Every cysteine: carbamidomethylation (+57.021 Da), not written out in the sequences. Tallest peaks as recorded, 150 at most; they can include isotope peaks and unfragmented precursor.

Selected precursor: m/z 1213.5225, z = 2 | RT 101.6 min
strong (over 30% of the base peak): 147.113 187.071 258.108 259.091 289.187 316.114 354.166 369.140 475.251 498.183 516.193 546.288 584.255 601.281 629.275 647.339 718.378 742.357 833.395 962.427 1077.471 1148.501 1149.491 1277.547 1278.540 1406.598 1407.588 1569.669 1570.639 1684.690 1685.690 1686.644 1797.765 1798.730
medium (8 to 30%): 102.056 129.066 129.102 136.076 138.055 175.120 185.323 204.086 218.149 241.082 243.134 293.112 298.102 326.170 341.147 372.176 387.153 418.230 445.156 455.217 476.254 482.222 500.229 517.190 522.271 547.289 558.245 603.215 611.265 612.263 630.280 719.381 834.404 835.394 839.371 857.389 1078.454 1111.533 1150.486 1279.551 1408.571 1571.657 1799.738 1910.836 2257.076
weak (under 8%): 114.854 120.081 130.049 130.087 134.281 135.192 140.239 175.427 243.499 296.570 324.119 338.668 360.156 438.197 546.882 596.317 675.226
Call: AGEEELLDYEEADEDATAGEAAK (confident)
PTMs: none
Formula: C100H152N24O46
Calculated monoisotopic mass: 2425.0293 Da
Precursor mass error: +0.5 ppm
Share of listed intensity explained: 75%
Bonds covered: 21 of 22
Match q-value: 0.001
Protein: RNA helicase (D9Q98_009417, A0A9D4TF69)
Position in protein: 8-30
Cleavage: one end was not made by the enzyme
Residues the ladder does not order: A1-G2
Annotated peaks: 147.113 [y1] | 218.149 [y2] | 289.187 [y3] | 418.230 [y4] | 475.251 [y5] | 546.288 [y6] | 647.339 [y7] | 718.378 [y8] | 833.395 [y9] | 962.427 [y10] | 1077.471 [y11] | 1148.501 [y12] | 1277.547 [y13] | 1406.598 [y14] | 1569.669 [y15] | 1684.690 [y16] | 1797.765 [y17] | 1910.836 [y18] | 129.066 [b2] | 258.108 [b3] | 387.153 [b4] | 516.193 [b5] | 629.275 [b6] | 742.357 [b7] | 857.389 [b8] | 129.102 [y1-H2O] | 130.087 [y1-NH3] | 369.140 [b4-H2O] | 498.183 [b5-H2O] | 611.265 [b6-H2O] | 839.371 [b8-H2O] | 601.281 [a6] | 187.071 [int(GE)] | 241.082 [int(EE-H2O)] | 243.134 [int(EL)] | 259.091 [int(EE)] | 293.112 [int(YE)] | 298.102 [int(GEE-H2O)] | 316.114 [int(GEE)] | 354.166 [int(EEL-H2O)] | 372.176 [int(EEL)] | 445.156 [int(GEEE)] | 102.056 [immonium E] | 136.076 [immonium Y] | 476.254 [y5 M+1] | 547.289 [y6 M+1] | 612.263 [b6-H2O M+1] | 630.280 [b6 M+1] | 719.381 [y8 M+1] | 834.404 [y9 M+1] | 1278.540 [y13 M+1] | 1279.551 [y13 M+2] | 1685.690 [y16 M+1]

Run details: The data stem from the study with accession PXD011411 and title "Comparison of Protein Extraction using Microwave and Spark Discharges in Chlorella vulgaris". Source organism: Chlorella vulgaris. Sample conditions: material: whole cells; treatment: spark discharge; extract: pellet; time: directly processed. Enzymatic digestion was performed using trypsin. Instrument = Q Exactive; fragmentation = HCD.